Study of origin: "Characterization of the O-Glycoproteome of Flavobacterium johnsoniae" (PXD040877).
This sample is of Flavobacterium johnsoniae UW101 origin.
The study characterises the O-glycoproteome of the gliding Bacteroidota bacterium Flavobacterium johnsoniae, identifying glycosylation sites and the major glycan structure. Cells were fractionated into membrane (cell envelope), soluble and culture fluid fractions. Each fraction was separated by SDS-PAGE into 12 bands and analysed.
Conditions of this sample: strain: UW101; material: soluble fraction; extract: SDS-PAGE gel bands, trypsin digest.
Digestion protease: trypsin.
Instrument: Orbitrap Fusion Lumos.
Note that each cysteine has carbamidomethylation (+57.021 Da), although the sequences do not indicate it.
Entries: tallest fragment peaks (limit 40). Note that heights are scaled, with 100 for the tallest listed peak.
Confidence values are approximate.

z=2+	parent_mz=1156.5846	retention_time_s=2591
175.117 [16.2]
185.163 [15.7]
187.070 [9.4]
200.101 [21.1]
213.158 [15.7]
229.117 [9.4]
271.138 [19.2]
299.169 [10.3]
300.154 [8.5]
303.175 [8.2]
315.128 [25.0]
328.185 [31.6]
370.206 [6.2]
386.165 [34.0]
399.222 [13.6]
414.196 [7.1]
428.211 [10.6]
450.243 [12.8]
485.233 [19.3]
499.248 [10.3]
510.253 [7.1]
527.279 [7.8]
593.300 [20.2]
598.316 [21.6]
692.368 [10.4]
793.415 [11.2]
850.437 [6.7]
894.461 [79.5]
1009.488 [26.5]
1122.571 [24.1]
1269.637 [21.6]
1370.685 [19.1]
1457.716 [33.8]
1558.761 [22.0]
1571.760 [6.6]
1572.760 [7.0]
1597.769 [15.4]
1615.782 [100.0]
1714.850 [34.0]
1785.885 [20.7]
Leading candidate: VLDAQAVGTSTFLDTTVE[Methyl]FQR
Assignment confidence: very likely
Formula: C102H162N26O35; Error: -6.5 ppm; Share of listed intensity explained: 93%; Cleavages seen: 19 of 20; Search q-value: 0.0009; Source protein: Uncharacterized protein (Fjoh_0984, A5FL98); Precursor neutral mass: 2311.155 Da
Marked peaks: 1615.782 is y14 | 894.461 is y7 | 386.165 is DAQA internal | 1714.850 is y15 | 1457.716 is y12 | 328.185 is b3 | 1009.488 is y8 | 315.128 is DAQ internal | 1122.571 is y9 | 1558.761 is y13 | 1269.637 is y10 | 598.316 is b6 | 200.101 is AQ internal | 1785.885 is y16 | 593.300 is y4 | 271.138 is AQA internal | 1370.685 is y11 | 175.117 is y1 | 185.163 is a2 | 213.158 is b2 | 1597.769 is y14-H2O | 399.222 is b4 | 450.243 is y3 | 793.415 is y6 | 428.211 is LDAQ internal | 692.368 is y5 | 299.169 is QAV internal | 187.070 is DA internal | 229.117 is LD internal | 300.154 is LDA internal | 303.175 is y2 | 527.279 is b5 | 510.253 is b5-NH3 | 370.206 is AQAV internal